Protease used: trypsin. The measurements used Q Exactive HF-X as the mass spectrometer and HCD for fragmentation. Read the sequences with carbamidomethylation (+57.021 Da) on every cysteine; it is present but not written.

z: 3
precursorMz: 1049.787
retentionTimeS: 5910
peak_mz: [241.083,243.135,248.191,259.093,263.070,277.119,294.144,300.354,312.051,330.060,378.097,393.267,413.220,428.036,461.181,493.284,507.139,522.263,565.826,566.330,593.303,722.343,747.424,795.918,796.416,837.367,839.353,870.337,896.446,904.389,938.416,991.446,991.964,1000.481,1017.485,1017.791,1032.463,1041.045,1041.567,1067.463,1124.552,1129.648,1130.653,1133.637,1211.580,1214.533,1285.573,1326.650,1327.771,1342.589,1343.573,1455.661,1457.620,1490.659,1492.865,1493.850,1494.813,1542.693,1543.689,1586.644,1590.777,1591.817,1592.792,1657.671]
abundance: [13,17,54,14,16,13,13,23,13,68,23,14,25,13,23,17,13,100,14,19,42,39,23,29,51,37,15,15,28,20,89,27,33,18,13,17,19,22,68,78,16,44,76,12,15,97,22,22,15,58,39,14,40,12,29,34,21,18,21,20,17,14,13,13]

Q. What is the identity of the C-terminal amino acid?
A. Arginine, i.e. R.

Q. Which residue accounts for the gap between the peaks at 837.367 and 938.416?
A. gap=101.049; residue=threonine (T); residue mass=101.048

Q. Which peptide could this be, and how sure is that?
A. {"IK(+4)GS(ph)S(ph)PGIQDTLEAEDGAFETDEAPEDR(+6)": "95%"}

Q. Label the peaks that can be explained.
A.
  243.14 int. LE
  277.12 int. FE
  522.26 y4
  593.30 y5
  722.34 y6
  837.37 y7
  904.39 b8
  938.42 y8
  991.96 b19-H3PO4 2+
  1032.46 b9
  1067.46 y9
  1214.53 y10
  1285.57 y11
  1342.59 y12
  1343.57 b12-H2O
  1457.62 y13
  1490.66 b13
  1543.69 b14-H2O
  1586.64 y14
  1657.67 y15

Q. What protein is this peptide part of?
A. WD repeat-containing protein 3 (WDR3, Q9UNX4), residues 237 to 264.

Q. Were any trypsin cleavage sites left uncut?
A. Count: 0.

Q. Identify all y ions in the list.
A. y4, y5, y6, y7, y8, y9, y10, y11, y12, y13, y14 and y15.

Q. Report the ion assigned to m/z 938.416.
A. m/z 938.416, ion y8, the last 8 residues (TDEAPEDR), charge 1+.